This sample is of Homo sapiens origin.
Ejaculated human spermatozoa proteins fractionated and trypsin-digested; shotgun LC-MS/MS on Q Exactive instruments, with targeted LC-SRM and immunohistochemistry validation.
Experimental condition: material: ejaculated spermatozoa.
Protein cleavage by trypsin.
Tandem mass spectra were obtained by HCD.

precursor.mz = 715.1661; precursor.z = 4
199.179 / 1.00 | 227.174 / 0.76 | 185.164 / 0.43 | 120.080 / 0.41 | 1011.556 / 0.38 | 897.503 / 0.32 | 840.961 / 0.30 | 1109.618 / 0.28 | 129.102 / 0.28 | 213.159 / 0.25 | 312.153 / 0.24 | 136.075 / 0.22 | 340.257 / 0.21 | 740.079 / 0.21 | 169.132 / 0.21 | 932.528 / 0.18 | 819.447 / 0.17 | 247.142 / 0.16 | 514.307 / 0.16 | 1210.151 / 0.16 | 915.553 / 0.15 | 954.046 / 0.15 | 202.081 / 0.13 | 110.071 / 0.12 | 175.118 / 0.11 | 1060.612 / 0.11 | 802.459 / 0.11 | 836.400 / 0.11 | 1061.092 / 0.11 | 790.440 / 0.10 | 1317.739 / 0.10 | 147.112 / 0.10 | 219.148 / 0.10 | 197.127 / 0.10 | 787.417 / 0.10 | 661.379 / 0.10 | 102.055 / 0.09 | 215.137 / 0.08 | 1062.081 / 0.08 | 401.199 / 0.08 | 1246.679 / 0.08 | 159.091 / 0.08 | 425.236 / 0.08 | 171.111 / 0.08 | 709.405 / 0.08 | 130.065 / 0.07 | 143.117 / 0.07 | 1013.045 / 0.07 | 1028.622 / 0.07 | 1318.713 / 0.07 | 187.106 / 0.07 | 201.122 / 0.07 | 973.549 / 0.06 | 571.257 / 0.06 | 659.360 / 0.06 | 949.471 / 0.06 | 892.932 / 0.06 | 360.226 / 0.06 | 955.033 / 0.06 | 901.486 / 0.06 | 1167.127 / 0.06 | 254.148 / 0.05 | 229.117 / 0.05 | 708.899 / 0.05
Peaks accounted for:
y1 +R 175.118
y4 +PKN 514.307
y5 +F 661.379
y7 +SA 819.447
y8 +L 932.528
y9 +K 1060.612
y11 +AW 1317.739
y12(2+) +V 708.899
y13(2+) +Y 790.440
y14(2+) +T 840.961
y15(2+) +L 897.503
y16(2+) +I 954.046
y17(2+) +D 1011.556
y18(2+) +V 1061.092
y19(2+) +P 1109.618
y19(3+) 740.079
y21(2+) +SN 1210.151
b2 +LI 227.174
b3 +I 340.257
b17-17(2+) 955.033
a2 199.179
internal VA-28 143.117
internal PV-28 169.132
internal VA 171.111
internal IV-28 185.164
internal VS 187.106
internal PV 197.127
internal LS 201.122
internal SN 202.081
internal IV 213.159
internal LT 215.137
internal DI 229.117
internal PVD 312.153
internal PVDI 425.236
immonium F 120.080
immonium Y 136.075
immonium W 159.091
y12(2+)+i 709.405
Rank 1: LIIVSNPVDILTYVAWKLSAFPKNR
How sure: 99%
Alternatives: -
Chemical formula: C136H217N33O34
Monoisotopic mass: 2856.6266 Da
Bonds covered: 18 of 24
Taxon: Homo sapiens
Neutral mass: 2856.635 Da
Stretches of unproven order: S5-N6, A15-W16, S19-A20, P22-N24